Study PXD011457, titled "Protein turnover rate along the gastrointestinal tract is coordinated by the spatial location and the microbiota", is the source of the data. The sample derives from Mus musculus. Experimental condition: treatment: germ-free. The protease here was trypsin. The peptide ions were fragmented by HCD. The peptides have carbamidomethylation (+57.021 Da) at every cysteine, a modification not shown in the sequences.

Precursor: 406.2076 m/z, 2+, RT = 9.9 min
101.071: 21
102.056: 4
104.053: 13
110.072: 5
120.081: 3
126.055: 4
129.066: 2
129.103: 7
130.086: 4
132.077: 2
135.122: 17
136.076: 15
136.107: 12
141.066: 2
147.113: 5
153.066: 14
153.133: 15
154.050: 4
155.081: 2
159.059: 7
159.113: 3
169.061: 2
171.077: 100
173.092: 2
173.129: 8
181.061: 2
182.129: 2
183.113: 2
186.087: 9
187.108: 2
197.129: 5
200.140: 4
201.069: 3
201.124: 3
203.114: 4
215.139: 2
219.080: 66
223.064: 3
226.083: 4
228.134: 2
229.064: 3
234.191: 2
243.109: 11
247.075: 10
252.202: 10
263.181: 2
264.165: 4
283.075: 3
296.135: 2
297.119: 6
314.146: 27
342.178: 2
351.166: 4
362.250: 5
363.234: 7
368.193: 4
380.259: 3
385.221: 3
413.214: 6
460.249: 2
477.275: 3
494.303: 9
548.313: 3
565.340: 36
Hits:
- DMANQVK[+6.0201], 99%
Mods: a heavy SILAC label on K7 | Formula: C26[13C]6H56N10O12S | Error: +0.7 ppm | Cleavages seen: 5 of 6 | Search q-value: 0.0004 | Organism: Mus musculus | Precursor neutral mass: 810.401 Da
Fragment ions: 101.071 = imm(Q), 104.053 = imm(M), 135.122 = y1-H2O+, 136.107 = y1-NH3+, 153.133 = y1+, 219.080 = a2+, 229.064 = b2-H2O+, 234.191 = y2-H2O+, 247.075 = b2+, 252.202 = y2+, 314.146 = int. ANQ, 342.178 = int. NQV, 362.250 = y3-H2O+, 363.234 = y3-NH3+, 380.259 = y3+, 413.214 = int. ANQV, 477.275 = y4-NH3+, 494.303 = y4+, 548.313 = y5-NH3+, 565.340 = y5+